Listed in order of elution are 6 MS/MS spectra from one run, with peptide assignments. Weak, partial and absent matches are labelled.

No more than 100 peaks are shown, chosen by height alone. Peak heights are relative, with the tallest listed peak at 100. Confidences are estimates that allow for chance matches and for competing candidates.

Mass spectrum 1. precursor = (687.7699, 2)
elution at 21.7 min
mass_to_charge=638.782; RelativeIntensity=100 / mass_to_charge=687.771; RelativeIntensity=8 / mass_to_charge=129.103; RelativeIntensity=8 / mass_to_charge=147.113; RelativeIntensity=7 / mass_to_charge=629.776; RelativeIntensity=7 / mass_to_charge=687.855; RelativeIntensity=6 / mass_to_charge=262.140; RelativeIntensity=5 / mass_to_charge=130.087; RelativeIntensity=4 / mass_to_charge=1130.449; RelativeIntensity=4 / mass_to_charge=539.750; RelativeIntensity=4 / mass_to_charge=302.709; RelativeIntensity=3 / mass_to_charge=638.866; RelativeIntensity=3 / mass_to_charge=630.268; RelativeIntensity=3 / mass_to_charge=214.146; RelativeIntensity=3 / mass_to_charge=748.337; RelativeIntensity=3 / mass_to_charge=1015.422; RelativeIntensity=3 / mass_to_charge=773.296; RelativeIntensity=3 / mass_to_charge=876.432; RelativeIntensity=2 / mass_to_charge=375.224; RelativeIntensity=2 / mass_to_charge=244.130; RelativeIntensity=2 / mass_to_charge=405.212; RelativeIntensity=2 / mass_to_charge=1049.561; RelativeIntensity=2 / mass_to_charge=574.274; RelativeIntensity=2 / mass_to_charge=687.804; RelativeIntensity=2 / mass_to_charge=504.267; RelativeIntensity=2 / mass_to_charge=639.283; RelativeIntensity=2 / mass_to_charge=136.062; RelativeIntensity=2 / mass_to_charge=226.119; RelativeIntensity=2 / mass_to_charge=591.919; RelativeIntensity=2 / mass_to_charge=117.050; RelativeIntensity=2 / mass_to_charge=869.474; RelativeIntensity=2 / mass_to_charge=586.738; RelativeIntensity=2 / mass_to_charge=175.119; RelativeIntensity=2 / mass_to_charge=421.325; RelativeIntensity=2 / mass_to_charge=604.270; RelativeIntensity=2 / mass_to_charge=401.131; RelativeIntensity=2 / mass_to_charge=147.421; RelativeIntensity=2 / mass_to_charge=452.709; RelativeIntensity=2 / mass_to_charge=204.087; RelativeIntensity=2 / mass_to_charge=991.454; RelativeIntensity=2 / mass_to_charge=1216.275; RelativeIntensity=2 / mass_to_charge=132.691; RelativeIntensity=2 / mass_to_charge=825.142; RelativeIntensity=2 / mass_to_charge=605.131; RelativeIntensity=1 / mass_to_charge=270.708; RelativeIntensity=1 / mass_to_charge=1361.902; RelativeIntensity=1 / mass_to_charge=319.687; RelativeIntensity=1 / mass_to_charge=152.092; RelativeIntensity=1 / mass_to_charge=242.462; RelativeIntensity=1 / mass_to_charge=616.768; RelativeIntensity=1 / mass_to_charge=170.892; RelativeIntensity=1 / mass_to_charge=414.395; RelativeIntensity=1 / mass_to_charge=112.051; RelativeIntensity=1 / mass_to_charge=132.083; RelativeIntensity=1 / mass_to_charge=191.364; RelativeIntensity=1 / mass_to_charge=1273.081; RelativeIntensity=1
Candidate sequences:
#1 S[+79.9663]ESDKEDELDK (99%)
Precursor mass error: +1.2 ppm
Explained intensity: 68%
Ions assigned: y1-H2O+ at 129.103; y1-NH3+ at 130.087; y1+ at 147.113; y2-H2O+ at 244.130; y2+ at 262.140; y3+ at 375.224; b4-H3PO4+ at 401.131; y4+ at 504.267; y9++ at 539.750; y10++ at 604.270; parent-H3PO4++ at 638.782; parent-H3PO4++ isotope at 639.283; parent++ at 687.771; y6+ at 748.337; b7-H3PO4+ at 773.296; y7+ at 876.432; y8+ at 991.454; b9-H3PO4+ at 1015.422; b10-H3PO4+ at 1130.449

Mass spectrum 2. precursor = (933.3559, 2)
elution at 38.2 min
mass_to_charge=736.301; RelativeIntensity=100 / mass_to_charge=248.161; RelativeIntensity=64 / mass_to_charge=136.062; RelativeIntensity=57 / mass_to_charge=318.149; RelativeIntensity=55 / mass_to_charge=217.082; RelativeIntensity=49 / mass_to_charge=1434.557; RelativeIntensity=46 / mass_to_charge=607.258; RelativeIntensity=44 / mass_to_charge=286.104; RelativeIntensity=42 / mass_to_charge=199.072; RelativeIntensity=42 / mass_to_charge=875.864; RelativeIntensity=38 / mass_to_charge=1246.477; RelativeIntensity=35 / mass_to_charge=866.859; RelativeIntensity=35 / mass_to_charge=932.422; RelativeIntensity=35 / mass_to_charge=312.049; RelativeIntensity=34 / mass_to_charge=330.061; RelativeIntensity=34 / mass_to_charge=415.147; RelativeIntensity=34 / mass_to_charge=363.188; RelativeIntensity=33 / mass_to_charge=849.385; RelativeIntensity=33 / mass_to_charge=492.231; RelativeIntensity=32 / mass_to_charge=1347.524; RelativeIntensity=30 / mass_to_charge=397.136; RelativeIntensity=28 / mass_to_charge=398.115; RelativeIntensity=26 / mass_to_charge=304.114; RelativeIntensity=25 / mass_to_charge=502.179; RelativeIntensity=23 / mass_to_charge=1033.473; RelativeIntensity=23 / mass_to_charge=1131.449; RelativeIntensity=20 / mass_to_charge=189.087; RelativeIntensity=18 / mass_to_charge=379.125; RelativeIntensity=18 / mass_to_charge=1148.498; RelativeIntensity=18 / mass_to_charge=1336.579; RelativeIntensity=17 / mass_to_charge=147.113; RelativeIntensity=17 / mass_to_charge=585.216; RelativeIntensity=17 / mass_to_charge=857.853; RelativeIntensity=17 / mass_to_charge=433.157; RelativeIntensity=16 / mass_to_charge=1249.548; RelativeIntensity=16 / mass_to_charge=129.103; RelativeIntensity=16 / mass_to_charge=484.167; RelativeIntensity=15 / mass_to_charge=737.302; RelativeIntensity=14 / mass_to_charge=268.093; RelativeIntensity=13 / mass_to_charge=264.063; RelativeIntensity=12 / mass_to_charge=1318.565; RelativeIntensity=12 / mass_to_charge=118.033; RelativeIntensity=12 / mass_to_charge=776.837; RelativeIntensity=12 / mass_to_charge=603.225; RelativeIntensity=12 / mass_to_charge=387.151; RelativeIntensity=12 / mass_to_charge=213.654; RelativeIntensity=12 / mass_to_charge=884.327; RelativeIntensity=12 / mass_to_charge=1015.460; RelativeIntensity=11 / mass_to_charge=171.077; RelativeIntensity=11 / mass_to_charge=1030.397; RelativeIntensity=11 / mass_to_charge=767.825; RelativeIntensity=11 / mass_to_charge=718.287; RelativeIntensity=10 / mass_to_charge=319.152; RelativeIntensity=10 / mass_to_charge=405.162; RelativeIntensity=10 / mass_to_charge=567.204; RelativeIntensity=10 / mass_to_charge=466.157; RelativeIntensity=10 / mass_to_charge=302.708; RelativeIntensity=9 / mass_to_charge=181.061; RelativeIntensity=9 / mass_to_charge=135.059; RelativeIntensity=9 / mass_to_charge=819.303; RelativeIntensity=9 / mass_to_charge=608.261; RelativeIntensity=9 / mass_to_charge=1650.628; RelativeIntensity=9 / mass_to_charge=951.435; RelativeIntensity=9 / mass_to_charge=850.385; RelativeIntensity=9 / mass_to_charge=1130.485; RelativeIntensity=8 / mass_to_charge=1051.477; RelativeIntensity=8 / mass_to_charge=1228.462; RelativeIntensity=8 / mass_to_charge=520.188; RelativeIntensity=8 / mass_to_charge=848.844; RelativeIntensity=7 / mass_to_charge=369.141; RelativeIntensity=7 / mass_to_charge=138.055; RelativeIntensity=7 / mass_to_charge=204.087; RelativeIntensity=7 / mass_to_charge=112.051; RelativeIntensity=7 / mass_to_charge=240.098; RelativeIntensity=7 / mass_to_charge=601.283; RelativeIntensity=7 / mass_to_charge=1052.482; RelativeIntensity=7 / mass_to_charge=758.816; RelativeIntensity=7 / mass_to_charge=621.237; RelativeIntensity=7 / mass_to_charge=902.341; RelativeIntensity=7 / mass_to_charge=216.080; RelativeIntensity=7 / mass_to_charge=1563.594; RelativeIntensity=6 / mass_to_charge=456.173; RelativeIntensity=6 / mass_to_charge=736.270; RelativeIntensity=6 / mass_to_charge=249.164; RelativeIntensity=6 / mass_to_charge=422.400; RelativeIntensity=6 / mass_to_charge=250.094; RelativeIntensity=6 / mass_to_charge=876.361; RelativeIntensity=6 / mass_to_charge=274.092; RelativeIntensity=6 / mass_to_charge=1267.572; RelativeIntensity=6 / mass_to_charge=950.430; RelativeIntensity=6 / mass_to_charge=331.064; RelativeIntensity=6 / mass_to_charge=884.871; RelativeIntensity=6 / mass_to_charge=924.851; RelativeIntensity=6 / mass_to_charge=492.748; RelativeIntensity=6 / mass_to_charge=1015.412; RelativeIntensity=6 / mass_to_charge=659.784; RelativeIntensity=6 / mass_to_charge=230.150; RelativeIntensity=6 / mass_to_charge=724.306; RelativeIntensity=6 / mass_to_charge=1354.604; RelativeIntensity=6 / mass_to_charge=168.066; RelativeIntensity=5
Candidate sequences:
#1 ESSESTNT[+79.9663]TIEDEDTK (65%)
#2 ESSESTNTT[+79.9663]IEDEDTK (25%)
Ions assigned, taking the likeliest candidate: y1-H2O+ at 129.103; y1+ at 147.113; a2+ at 189.087; b2-H2O+ at 199.072; b2+ at 217.082; y2-H2O+ at 230.150; y2+ at 248.161; y2+ isotope at 249.164; b3-H2O+ at 286.104; b3+ at 304.114; y3+ at 363.188; a4+ at 405.162; b4-H2O+ at 415.147; b4+ at 433.157; y4+ at 492.231; b5-H2O+ at 502.179; b5+ at 520.188; b6-H2O+ at 603.225; y5+ at 607.258; y5+ isotope at 608.261; b6+ at 621.237; y6-H2O+ at 718.287; y6+ at 736.301; y6+ isotope at 737.302; y7+ at 849.385; y7+ isotope at 850.385; parent-NH3++ at 924.851; y8+ at 950.430; y9-H3PO4+ at 1033.473; y9+ at 1131.449; y10-NH3+ at 1228.462

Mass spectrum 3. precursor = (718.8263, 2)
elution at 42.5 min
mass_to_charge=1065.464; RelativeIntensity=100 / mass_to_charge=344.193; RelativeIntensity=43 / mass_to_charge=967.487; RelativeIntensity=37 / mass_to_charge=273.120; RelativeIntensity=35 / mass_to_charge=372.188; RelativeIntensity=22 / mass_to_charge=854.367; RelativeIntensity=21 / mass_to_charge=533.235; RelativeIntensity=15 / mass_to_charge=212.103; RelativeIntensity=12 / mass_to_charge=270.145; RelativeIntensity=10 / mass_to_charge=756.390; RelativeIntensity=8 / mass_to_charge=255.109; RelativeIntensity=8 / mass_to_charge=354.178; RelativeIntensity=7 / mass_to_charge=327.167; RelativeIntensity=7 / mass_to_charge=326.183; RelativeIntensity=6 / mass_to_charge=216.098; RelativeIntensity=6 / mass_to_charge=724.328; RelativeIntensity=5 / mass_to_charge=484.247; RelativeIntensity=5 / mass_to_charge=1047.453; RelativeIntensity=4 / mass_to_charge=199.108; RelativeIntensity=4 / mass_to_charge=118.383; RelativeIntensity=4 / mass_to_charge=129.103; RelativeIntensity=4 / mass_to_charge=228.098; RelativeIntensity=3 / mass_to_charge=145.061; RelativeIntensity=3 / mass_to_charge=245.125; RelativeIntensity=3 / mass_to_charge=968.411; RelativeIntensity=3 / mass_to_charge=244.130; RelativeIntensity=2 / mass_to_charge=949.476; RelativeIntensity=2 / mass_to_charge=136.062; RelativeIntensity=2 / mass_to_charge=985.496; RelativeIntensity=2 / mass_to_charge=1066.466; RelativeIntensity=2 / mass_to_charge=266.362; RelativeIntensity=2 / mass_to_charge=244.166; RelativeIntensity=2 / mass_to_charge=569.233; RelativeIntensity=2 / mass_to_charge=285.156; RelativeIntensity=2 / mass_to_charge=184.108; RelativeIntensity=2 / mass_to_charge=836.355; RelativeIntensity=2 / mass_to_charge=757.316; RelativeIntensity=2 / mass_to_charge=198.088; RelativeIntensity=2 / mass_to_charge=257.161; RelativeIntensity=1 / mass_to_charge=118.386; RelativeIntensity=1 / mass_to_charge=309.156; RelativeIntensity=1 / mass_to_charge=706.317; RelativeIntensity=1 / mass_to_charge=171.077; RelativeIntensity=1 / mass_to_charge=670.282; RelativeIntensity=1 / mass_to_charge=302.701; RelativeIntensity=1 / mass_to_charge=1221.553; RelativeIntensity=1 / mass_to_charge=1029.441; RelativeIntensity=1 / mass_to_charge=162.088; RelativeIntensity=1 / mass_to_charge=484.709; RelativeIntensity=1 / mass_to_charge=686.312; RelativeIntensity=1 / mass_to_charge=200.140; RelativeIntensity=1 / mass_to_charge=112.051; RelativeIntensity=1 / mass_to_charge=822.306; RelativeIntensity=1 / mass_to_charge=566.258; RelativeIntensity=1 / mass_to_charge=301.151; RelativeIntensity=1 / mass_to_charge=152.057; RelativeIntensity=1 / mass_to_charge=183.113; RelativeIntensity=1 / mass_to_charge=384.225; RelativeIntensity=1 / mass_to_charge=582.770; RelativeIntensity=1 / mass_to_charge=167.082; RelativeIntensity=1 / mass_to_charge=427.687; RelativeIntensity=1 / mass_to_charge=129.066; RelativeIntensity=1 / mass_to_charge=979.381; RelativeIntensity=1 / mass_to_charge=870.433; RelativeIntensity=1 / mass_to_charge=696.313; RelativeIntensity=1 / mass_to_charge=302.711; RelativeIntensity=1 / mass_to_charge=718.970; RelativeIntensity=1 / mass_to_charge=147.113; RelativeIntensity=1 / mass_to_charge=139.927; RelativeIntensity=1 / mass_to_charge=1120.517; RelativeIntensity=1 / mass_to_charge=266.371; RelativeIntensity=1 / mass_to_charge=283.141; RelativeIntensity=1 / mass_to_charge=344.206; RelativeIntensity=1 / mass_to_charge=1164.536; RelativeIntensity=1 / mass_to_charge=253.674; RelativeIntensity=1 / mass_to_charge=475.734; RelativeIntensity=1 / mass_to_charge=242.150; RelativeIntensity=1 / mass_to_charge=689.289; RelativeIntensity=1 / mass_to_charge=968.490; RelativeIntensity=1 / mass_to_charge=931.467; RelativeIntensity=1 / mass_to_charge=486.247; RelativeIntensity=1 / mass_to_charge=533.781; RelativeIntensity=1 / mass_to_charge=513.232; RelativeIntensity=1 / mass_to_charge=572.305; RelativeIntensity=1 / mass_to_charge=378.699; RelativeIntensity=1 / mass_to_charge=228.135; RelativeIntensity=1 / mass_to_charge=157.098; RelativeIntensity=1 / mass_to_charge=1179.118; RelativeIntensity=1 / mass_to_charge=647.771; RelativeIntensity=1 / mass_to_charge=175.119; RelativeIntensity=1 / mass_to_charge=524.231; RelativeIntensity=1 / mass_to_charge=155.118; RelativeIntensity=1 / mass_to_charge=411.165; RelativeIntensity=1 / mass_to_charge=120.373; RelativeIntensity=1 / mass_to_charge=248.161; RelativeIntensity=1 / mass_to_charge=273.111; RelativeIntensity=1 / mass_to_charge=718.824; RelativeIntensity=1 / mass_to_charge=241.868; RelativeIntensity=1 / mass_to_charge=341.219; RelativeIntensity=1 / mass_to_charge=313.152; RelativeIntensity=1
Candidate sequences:
#1 SGAGVPNPSTSAS[+79.9663]PK (80%)
#2 SGAGVPNPSTS[+79.9663]ASPK (15%)
Ions assigned, taking the likeliest candidate: internal GA at 129.066; y1-H2O+ at 129.103; b2+ at 145.061; y1+ at 147.113; internal GV at 157.098; internal PN-CO at 184.108; b3-H2O+ at 198.088; internal PN at 212.103; b3+ at 216.098; internal AGV at 228.135; y2+ at 244.166; a4+ at 245.125; b4-H2O+ at 255.109; b4+ at 273.120; internal GAGV at 285.156; internal PNP at 309.156; a5+ at 344.193; b5-H2O+ at 354.178; b5+ at 372.188; y8-H3PO4++ at 378.699; y4-H3PO4+ at 384.225; y3+ at 411.165; y8++ at 427.687; y10-H3PO4++ at 484.247; y9++ at 484.709; y10-H2O++ at 524.231; y10++ at 533.235; y11-H3PO4++ at 533.781; b7-NH3+ at 566.258; y5+ at 569.233; y6-H3PO4+ at 572.305; y11++ at 582.770; y6+ at 670.282; parent++ at 718.824; y8-H3PO4+ at 756.390; y7+ at 757.316; y8-H2O+ at 836.355; y8+ at 854.367; y9-H3PO4+ at 870.433; y10-H3PO4+ at 967.487; y9+ at 968.411; y10-H3PO4+ isotope at 968.490; y10-H2O+ at 1047.453; y10+ at 1065.464; y10+ isotope at 1066.466; y11+ at 1164.536; y12+ at 1221.553

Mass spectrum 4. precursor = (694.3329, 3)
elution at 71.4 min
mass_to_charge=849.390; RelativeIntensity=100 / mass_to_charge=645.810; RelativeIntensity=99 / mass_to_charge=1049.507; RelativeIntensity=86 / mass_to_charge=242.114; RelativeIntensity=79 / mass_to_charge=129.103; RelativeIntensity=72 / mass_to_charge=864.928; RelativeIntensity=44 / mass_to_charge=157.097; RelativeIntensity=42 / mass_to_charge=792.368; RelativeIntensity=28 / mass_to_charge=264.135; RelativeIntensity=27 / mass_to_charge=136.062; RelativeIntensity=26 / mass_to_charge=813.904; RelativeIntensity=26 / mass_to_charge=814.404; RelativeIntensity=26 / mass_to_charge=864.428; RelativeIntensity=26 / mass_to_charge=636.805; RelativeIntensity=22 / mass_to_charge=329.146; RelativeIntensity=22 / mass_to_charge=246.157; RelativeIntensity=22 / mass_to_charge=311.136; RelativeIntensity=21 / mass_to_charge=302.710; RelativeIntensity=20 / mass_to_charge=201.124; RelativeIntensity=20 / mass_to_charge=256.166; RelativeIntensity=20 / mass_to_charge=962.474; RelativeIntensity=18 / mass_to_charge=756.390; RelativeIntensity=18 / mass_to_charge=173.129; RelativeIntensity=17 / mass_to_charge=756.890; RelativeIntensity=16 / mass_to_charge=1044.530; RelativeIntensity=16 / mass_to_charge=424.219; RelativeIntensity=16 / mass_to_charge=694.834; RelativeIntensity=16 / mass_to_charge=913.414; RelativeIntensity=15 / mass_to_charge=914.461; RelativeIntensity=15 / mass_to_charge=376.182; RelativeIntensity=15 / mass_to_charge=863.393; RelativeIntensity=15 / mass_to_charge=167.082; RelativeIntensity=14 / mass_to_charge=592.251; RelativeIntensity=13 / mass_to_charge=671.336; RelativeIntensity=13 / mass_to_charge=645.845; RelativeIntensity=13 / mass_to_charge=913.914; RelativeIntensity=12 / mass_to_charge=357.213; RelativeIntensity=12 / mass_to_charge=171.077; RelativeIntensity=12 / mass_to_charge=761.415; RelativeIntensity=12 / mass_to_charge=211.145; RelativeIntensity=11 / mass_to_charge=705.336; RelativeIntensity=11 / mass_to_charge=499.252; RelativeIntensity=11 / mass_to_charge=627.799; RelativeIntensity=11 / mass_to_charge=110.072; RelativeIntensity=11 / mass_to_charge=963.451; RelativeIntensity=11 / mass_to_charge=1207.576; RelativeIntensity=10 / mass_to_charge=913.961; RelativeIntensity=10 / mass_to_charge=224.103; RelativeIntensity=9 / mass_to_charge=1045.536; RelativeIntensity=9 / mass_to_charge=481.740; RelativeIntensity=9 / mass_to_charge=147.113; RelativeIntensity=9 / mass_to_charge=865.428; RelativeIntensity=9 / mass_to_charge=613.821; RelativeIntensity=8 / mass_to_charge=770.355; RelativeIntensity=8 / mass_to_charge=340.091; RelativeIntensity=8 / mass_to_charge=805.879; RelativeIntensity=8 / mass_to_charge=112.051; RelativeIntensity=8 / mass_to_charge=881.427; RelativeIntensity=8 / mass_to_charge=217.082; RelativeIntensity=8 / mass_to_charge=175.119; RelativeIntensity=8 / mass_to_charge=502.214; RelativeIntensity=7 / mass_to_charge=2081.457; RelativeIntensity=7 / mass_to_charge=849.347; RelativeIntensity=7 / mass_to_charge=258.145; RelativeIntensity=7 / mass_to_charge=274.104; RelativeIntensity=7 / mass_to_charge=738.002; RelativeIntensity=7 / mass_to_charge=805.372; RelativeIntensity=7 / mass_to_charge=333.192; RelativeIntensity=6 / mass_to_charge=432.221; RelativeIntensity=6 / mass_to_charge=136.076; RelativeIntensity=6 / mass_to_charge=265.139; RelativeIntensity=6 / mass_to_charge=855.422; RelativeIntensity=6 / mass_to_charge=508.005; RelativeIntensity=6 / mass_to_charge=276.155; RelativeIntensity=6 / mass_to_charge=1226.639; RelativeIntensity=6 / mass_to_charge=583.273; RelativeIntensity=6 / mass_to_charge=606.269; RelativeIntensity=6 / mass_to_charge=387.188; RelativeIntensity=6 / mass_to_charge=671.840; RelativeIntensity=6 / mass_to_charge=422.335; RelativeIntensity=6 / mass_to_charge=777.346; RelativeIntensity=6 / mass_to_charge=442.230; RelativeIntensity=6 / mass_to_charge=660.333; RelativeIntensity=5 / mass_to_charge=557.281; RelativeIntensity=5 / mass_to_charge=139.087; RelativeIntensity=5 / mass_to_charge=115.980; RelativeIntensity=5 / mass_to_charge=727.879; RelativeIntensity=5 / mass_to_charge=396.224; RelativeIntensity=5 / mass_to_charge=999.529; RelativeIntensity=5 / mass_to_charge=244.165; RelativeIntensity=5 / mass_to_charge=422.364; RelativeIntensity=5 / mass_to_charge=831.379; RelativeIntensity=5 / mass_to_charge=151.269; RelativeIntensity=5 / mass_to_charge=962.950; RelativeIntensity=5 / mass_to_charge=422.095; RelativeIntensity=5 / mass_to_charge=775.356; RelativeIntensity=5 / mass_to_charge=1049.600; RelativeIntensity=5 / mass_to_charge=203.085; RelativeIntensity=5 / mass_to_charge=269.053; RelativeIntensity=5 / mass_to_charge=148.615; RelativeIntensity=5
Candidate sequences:
#1 GVVTN[+0.9840]GLDLS[+79.9663]PADEKKGGDK (90%)
Precursor mass error: +2.1 ppm
Explained intensity: 34%
Ions assigned: a2+ at 129.103; b2-H2O+ at 139.087; y1+ at 147.113; b2+ at 157.097; b3+ at 256.166; internal TN[+0.9840]G at 274.104; b4+ at 357.213; y4+ at 376.182; internal TN[+0.9840]GL at 387.188; y11-H3PO4++ at 557.281; y11++ at 606.269; y12-H3PO4++ at 613.821; y13-H3PO4++ at 671.336; y13-H3PO4++ isotope at 671.840; y14-H3PO4++ at 727.879; y15-H3PO4++ at 756.390; y15-H3PO4++ isotope at 756.890; y7+ at 761.415; y15++ at 805.372; y15++ isotope at 805.879; y16-H3PO4++ at 813.904; y16-H3PO4++ isotope at 814.404; y17-H3PO4++ at 864.428; y17-H3PO4++ isotope at 864.928; y17-H3PO4++ 2nd isotope at 865.428; y17++ at 913.414; y17++ isotope at 913.914; y18-H3PO4++ at 913.961; y18-H3PO4++ isotope at 914.461; y18++ at 962.950; y18++ isotope at 963.451; y10+ at 1044.530; y10+ isotope at 1045.536; y12-H3PO4+ at 1226.639

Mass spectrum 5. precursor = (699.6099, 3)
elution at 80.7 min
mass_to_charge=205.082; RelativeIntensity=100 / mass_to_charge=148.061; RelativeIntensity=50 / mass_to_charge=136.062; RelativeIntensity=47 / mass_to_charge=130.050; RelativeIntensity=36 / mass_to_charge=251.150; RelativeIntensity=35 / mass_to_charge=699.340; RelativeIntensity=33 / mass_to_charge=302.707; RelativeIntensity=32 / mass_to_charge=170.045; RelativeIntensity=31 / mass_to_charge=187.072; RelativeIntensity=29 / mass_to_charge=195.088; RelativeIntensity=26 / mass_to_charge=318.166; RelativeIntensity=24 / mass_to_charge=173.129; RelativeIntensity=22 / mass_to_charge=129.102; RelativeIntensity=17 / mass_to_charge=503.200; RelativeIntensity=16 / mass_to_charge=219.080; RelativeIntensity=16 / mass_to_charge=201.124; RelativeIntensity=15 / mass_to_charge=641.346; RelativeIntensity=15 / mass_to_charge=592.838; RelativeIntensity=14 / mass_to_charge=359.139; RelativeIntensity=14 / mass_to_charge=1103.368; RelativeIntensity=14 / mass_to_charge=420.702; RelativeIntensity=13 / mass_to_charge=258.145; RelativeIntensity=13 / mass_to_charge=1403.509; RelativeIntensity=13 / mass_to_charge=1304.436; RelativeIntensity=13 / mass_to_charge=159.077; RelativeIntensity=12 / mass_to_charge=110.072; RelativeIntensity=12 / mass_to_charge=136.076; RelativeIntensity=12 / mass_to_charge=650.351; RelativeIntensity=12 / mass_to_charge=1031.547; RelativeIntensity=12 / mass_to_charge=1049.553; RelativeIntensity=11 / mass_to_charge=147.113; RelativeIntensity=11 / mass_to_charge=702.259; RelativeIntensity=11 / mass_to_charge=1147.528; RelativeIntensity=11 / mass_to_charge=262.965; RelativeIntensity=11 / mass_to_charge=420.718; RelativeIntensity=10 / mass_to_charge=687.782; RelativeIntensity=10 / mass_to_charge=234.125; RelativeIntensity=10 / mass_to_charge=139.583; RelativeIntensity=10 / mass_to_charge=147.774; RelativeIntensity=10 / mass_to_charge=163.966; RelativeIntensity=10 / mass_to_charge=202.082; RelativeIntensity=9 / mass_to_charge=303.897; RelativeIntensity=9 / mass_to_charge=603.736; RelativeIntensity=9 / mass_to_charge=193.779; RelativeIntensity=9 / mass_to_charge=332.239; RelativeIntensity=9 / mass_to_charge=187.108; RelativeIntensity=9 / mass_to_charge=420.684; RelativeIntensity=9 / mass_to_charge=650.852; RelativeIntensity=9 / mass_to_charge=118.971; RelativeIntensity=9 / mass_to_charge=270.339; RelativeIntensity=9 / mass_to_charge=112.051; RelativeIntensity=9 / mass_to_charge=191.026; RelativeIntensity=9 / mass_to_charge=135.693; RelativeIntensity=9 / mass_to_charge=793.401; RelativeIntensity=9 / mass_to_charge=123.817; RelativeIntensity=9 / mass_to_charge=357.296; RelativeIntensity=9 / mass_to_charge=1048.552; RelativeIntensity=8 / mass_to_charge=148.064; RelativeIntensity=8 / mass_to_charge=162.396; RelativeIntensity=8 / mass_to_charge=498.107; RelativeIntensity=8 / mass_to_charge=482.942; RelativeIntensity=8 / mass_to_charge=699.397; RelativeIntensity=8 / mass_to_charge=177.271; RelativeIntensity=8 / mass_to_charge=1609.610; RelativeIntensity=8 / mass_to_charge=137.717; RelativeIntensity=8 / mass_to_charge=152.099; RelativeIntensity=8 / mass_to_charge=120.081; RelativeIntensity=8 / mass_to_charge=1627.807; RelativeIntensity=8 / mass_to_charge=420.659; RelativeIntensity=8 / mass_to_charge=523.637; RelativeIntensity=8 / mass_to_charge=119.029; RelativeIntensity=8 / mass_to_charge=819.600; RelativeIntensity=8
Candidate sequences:
#1 GHPQEES[+79.9663]EESNVSMASLGE (90%)
Precursor mass error: +1.8 ppm
Explained intensity: 34%
Ions assigned: immonium H at 110.072; y1-H2O+ at 130.050; y1+ at 148.061; y2-H2O+ at 187.072; b2+ at 195.088; y2+ at 205.082; internal SLG at 258.145; y3+ at 318.166; b9-H3PO4++ at 503.200; b11-H3PO4++ at 603.736; b12++ at 702.259; b9+ at 1103.368; b11+ at 1304.436; b12+ at 1403.509

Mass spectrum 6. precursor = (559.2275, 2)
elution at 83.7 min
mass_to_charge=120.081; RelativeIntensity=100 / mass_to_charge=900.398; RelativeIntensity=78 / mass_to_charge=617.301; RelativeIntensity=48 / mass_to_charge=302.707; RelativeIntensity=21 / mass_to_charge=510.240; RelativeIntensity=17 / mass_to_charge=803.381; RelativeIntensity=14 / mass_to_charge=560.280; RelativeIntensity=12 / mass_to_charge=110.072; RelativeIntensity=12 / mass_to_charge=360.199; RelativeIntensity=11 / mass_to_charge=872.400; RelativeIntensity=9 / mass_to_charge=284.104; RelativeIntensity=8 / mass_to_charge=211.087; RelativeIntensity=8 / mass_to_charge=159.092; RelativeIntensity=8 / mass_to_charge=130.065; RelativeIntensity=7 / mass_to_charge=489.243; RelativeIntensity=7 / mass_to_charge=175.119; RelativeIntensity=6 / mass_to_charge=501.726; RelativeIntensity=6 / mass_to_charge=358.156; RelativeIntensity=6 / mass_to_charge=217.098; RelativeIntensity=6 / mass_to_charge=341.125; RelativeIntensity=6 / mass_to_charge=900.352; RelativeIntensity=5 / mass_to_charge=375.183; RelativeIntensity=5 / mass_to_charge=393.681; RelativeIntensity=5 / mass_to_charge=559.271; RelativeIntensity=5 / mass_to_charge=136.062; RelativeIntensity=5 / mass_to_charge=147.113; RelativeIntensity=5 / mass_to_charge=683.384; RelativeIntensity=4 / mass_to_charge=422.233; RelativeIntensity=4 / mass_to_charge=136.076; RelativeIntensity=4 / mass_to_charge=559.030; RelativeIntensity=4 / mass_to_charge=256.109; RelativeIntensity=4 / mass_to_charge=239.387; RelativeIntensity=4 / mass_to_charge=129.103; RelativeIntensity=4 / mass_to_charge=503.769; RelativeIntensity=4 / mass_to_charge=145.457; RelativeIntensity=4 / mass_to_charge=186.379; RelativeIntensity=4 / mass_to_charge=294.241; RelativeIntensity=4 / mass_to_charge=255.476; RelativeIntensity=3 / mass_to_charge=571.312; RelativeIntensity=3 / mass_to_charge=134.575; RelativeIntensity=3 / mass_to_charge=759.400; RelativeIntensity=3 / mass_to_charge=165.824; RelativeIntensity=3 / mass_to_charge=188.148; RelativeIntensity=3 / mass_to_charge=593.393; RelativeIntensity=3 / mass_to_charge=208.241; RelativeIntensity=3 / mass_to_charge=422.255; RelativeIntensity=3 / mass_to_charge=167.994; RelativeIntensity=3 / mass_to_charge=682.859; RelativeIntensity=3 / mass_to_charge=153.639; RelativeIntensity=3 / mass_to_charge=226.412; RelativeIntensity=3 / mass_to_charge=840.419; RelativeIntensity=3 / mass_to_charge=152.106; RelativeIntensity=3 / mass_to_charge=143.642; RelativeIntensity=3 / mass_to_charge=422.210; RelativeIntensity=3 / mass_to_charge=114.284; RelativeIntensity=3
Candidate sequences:
#1 FS[+79.9663]WGAEGQR (99%)
Precursor mass error: +1.3 ppm
Explained intensity: 44%
Ions assigned: immonium F at 120.081; immonium W at 159.092; y1+ at 175.119; b2-H3PO4+ at 217.098; y3+ at 360.199; y7-NH3++ at 393.681; y4+ at 489.243; parent-H3PO4++ at 510.240; y6+ at 617.301; y7+ at 803.381; y8-H3PO4+ at 872.400

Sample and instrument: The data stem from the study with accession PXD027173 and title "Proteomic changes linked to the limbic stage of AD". Material from Homo sapiens was analysed. The sample: material: brain tissue, hippocampal formation; clinical group: Alzheimer's disease (Braak stage III-IV); extract: Fe(III)-IMAC phosphopeptide enrichment. Protease for the digest: trypsin. The spectra come from Q Exactive HF, and fragmentation was by HCD.